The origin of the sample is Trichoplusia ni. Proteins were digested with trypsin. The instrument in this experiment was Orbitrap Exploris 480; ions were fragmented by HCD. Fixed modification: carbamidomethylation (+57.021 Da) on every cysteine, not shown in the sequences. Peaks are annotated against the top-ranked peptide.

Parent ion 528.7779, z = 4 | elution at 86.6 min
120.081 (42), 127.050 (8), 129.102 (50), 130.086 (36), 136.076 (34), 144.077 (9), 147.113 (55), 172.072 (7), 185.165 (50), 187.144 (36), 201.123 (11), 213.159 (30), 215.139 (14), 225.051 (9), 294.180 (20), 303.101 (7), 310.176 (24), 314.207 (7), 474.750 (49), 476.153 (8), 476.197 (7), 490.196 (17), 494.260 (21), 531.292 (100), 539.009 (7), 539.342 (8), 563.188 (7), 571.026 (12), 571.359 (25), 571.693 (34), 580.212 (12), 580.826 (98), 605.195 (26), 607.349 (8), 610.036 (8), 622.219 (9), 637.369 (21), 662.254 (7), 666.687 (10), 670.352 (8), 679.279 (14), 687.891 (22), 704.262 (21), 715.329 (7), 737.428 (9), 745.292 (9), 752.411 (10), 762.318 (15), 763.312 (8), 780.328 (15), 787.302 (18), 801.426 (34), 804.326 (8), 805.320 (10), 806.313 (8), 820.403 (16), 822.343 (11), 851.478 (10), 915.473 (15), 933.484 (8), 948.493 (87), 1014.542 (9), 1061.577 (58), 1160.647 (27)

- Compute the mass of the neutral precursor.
  The m/z less the proton mass (1.00728), all multiplied by 4, is 2111.082 Da.

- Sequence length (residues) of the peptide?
  18 residues.

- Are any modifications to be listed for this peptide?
  No, none.

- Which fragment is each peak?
  - y8²⁺, 531.292
- y9²⁺, 580.826
- y7, 948.493
- y8, 1061.577
- y1, 147.113
- internal IV-CO, 185.165
- y1-H2O, 129.102
- y7²⁺, 474.750
- imm. F, 120.081
- y1-NH3, 130.086
- internal TI-CO, 187.144
- y6, 801.426
- imm. Y, 136.076
- internal IV, 213.159
- y9, 1160.647
- y2, 310.176
- y11²⁺, 687.891
- y10²⁺, 637.369
- internal TI, 215.139
- b8-NH3, 822.343
- internal VT, 201.123
- y17³⁺, 666.687
- b6-NH3, 622.219
- a2, 144.077
- y12²⁺, 737.428
- b2, 172.072
- internal VTI, 314.207

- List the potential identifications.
  1. NGSNHEVTIVLFSRTFYK (firm)

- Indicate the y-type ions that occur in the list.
  y1, y2, y6, y7, y8, y9, y10, y11, y12 and y17.

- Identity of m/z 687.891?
  For m/z 687.891, the assignment is y11²⁺: the last 11 residues (TIVLFSRTFYK), charge 2+.

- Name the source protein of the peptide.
  GATOR complex protein DEPDC5 isoform X1 (LOC113504386, A0A7E5WNV1), residues 208 to 225.